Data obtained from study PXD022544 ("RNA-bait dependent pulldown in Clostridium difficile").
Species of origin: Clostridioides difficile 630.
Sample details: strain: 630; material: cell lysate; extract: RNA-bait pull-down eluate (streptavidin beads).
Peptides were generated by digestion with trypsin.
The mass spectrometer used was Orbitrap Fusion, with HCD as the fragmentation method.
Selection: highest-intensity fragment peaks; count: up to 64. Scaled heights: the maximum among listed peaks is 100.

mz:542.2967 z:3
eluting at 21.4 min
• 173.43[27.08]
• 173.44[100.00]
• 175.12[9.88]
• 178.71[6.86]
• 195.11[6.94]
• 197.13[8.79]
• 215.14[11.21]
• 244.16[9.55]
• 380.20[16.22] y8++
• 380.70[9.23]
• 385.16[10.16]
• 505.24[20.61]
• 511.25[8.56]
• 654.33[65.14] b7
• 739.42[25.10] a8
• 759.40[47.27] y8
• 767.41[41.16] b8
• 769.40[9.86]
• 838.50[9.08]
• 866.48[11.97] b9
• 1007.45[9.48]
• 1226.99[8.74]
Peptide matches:
1. (+42.01)-ARAAAGNIVPNTTGAAK [0.30]